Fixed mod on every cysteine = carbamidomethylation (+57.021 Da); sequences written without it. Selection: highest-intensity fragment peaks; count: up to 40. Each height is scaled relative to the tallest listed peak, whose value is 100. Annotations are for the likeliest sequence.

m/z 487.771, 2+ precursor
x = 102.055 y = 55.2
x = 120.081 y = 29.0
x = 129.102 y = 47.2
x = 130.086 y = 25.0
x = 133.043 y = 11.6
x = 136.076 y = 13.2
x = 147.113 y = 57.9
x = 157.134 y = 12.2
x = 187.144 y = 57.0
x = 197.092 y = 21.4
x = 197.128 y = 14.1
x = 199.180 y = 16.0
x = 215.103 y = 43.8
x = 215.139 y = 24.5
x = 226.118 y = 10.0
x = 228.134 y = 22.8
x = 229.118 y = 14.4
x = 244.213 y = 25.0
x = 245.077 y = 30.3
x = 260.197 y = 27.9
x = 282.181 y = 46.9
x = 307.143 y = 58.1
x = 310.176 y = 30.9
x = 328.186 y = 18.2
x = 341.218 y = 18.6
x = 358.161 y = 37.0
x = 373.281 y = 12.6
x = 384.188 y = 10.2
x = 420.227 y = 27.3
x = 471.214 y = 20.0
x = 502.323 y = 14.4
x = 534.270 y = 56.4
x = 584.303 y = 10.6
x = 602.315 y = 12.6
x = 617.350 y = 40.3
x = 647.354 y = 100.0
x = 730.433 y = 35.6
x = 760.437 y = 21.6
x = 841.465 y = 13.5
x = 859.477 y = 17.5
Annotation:
147.113 → y1 +K
307.143 → y2 +C
420.227 → y3 +L
534.270 → y4 +N
647.354 → y5 +I
760.437 → y6 +L
215.103 → b2 +(+42.01)-AT
328.186 → b3 +L
129.102 → y1-H2O
130.086 → y1-NH3
197.092 → b2-H2O
310.176 → b3-H2O
341.218 → internal-LIN
133.043 → imm(C(cam))
Candidates, best first:
1) (+42.01)-ATLINLCK (99%)
Mods: acetylation on the N-terminus
Chemical formula: C42H75N11O13S
Calculated mass: 973.5267 Da
Bonds covered: 6 of 7
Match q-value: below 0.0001
Order taken from the database: A1-T2
Likely also present: DKSGTLELDELLK (3+, m/z 487.60): y2 260.197, y3 373.281, y4 502.323, b6 602.315, y5 617.350, y6 730.433, y7 859.477

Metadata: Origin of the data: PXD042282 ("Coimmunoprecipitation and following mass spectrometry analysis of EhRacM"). The sample under study is from Entamoeba histolytica HM-1:IMSS. Experimental condition: strain: HM-1:IMSS; material: trophozoites; genotype: HA-EhRacM overexpression; treatment: DSP crosslinking; medium: BIS medium; extract: anti-HA co-immunoprecipitation eluate. Enzymatic digestion was performed using trypsin. What were the spectra measured on? Orbitrap Fusion Lumos.